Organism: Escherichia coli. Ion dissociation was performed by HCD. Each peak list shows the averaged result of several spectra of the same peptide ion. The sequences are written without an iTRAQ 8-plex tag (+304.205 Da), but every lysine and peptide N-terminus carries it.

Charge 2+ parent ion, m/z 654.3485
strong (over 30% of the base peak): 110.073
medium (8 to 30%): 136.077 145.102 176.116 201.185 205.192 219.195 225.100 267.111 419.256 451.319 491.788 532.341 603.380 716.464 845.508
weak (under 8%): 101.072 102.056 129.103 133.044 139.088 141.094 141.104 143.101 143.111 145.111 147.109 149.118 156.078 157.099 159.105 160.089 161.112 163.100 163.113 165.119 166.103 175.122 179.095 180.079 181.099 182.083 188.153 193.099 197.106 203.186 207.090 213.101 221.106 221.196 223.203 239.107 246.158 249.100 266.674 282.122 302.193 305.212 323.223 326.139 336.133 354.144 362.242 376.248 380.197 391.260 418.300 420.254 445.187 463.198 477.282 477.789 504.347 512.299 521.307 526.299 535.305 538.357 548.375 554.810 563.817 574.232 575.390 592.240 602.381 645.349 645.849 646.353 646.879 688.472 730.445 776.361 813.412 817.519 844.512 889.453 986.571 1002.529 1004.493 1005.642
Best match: NIAIEHSGY (prob. 0.99)
Elemental formula: C51[13C]7H90N15[15N]O18
Matched intensity: 58%
Bond coverage: 8 of 8
Source protein: ATP synthase subunit beta (atpD, P0ABB4)
Protein positions: 166-174
Species: Escherichia coli
Peak labels:
182.083	y1
239.107	y2
326.139	y3
463.198	y4
592.240	y5
776.361	y7
889.453	y8
419.256	b1
532.341	b2
603.380	b3
716.464	b4
845.508	b5
491.788	b6^2
535.305	b7^2
563.817	b8^2
445.187	y4-H2O
574.232	y5-H2O
526.299	b7-H2O^2
554.810	b8-H2O^2
391.260	a1
504.347	a2
575.390	a3
688.472	a4
817.519	a5
645.349	p-H2O^2
645.849	p-NH3^2
197.106	internal HS-CO
207.090	internal HS-H2O
225.100	internal HS
249.100	internal EH-H2O
267.111	internal EH
282.122	internal HSG
336.133	internal EHS-H2O
354.144	internal EHS
380.197	internal IEH
102.056	E immonium
110.073	H immonium
136.077	Y immonium
305.212	whole tag
420.254	b1 M+1
646.353	p-NH3^2 M+1